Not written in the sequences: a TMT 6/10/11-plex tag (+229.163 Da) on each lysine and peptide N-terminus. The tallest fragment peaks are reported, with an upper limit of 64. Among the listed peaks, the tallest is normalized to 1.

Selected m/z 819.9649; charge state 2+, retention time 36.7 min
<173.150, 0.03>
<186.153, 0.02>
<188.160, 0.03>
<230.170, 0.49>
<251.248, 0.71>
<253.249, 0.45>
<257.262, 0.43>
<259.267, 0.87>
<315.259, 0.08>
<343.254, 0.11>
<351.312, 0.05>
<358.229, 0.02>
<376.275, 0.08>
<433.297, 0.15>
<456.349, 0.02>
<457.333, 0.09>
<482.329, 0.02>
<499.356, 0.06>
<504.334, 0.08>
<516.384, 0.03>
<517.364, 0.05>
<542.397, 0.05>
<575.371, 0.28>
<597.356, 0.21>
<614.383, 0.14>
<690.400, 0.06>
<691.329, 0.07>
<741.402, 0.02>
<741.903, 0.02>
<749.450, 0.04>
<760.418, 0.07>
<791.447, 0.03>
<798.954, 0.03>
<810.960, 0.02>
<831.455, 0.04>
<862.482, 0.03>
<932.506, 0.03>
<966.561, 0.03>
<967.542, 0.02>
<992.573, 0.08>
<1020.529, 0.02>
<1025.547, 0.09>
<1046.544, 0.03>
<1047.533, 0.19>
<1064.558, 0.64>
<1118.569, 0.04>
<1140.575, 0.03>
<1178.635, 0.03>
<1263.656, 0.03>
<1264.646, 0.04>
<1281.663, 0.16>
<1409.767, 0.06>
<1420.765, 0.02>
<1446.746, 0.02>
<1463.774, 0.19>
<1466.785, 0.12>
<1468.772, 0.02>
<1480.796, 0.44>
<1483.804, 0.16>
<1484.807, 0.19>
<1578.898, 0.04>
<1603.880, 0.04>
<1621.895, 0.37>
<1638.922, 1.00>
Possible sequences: {"IRDYATDAAGK": "near certain, 99%"}
Modified residues: only the fixed ones | Monoisotopic mass: 1637.9143 Da | Error: +0.6 ppm | Intensity explained: 44% | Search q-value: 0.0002 | Protein's organism: Pisum sativum | Precursor neutral mass: 1637.915 Da
Ions assigned: precursor 1638.922 | b7 1064.558 | intact tag 230.170 | y4 575.371 | b3-17 597.356 | b7-17 1047.533 | y2 433.297 | b3 614.383 | b1 343.254 | y8 1025.547 | y1 376.275 | y3 504.334 | a1 315.259 | b4-17 760.418 | b2 499.356 | y5 690.400 | b5-17 831.455 | b8-17 1118.569 | y6 791.447 | y9 1140.575 | b7-18 1046.544 | b10 1263.656 | b6-17 932.506 | y7 862.482 | precursor-18^2+ 810.960 | b2-17 482.329

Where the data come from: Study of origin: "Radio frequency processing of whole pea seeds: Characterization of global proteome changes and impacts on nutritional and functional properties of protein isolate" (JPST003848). Source organism: Lathyrus oleraceus subsp. oleraceus. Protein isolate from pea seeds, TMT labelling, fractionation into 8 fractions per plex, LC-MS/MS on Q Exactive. Sample conditions: material: seed protein isolate. Digestion enzyme: trypsin. Data were collected on Q Exactive.